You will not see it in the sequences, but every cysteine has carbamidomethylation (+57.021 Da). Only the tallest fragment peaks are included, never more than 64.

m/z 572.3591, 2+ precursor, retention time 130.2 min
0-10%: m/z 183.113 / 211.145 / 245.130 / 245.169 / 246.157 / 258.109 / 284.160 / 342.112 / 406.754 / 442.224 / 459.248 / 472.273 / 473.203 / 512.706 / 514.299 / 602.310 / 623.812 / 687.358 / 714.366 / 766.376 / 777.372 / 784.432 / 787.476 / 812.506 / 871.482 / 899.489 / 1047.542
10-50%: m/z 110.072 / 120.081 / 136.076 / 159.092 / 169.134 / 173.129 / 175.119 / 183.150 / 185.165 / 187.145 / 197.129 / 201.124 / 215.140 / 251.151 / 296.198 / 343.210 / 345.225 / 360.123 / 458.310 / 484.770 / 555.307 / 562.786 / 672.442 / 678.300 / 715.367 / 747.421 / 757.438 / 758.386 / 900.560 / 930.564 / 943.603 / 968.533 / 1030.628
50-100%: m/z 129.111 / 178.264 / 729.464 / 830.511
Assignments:
y1 +R: 175.12
y2 +A: 246.16
y3 +V: 345.23
y4 +I: 458.31
y6 +TI: 672.44
y7 +G: 729.46
y8 +T: 830.51
y9 +L: 943.60
y10 +S: 1030.63
b2 +LS: 201.12
b5 +LTG: 472.27
y8-H2O: 812.51
y8-H2O++: 406.75
b2-H2O: 183.11
b3-H2O: 296.20
a2: 173.13
internal LT-CO: 187.15
internal LT-H2O: 197.13
internal LT: 215.14
Candidate: LSLTGTIIVAR
Assignment confidence: firm
Alternative assignments: none
Formula: C51H94N14O15 | Calculated mass: 1142.7023 Da | Precursor mass error: +1.2 ppm | Share of listed intensity explained: 44% | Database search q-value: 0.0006 | Source protein: Fumarate hydratase class I (fumB, Q2K7M1) | Residues: 342-352 | Species: Rhizobium etli | Precursor neutral mass: 1142.704 Da | Order not shown by the fragments: T6-I7

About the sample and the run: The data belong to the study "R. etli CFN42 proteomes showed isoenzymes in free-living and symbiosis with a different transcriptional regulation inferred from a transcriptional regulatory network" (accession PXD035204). The biological source of the sample is Rhizobium etli CFN 42. Experimental condition: strain: CFN42; material: free-living cells; setting: free-living culture; time: 6 h growth; medium: minimal medium with ammonium chloride and succinate. The peptides result from digestion with trypsin. MS/MS on LTQ, fragmentation by HCD.